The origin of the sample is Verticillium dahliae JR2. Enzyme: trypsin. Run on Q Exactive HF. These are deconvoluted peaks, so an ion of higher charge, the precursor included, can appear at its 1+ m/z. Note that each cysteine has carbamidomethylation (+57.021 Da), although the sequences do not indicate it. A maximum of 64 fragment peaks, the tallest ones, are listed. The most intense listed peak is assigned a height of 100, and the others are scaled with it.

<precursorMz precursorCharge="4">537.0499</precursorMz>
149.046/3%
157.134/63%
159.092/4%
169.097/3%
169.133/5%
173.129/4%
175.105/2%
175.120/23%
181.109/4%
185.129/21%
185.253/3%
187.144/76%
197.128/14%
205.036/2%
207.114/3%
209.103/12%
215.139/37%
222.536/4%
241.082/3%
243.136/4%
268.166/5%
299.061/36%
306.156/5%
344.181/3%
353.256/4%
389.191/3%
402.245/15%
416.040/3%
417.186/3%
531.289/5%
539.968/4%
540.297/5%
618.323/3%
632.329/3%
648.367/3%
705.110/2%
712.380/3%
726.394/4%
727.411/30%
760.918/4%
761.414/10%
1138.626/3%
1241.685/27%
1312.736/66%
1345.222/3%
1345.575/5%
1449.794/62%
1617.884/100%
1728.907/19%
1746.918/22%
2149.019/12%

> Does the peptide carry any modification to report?
None to report.

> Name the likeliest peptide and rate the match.
ALTLEPAHASSALRPVEVQR (99%)

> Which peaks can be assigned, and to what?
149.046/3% [unassigned]
157.134/63% [a(2)]
159.092/4% [unassigned]
169.097/3% [internal PA]
169.133/5% [internal PV-CO]
173.129/4% [unassigned]
175.105/2% [unassigned]
175.120/23% [y(1)]
181.109/4% [internal AH-CO]
185.129/21% [b(2)]
185.253/3% [unassigned]
187.144/76% [internal LT-CO]
197.128/14% [internal PV]
205.036/2% [unassigned]
207.114/3% [unassigned]
209.103/12% [internal AH]
215.139/37% [internal LT]
222.536/4% [unassigned]
241.082/3% [unassigned]
243.136/4% [internal LE]
268.166/5% [b(3)-H2O]
299.061/36% [unassigned]
306.156/5% [internal PAH]
344.181/3% [internal TLE]
353.256/4% [unassigned]
389.191/3% [unassigned]
402.245/15% [y(3)]
416.040/3% [unassigned]
417.186/3% [unassigned]
531.289/5% [y(4)]
539.968/4% [y(15)+++]
540.297/5% [y(15)+++ isotope]
618.323/3% [unassigned]
632.329/3% [unassigned]
648.367/3% [unassigned]
705.110/2% [unassigned]
712.380/3% [unassigned]
726.394/4% [unassigned]
727.411/30% [y(6)]
760.918/4% [y(14)++]
761.414/10% [unassigned]
1138.626/3% [unassigned]
1241.685/27% [y(11)]
1312.736/66% [y(12)]
1345.222/3% [unassigned]
1345.575/5% [unassigned]
1449.794/62% [y(13)]
1617.884/100% [y(15)]
1728.907/19% [y(16)-H2O]
1746.918/22% [y(16)]
2149.019/12% [unassigned]

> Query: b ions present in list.
b2.

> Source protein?
Mitochondrial-processing peptidase subunit alpha (BJF96_g9641, A0AA44W8Y0), residues 449 to 468; the same sequence is also encoded elsewhere (other genes: 1).

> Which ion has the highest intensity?
Ion: y(15). m/z: 1617.884. Corresponds to the last 15 residues (PAHASSALRPVEVQR), charge 1+.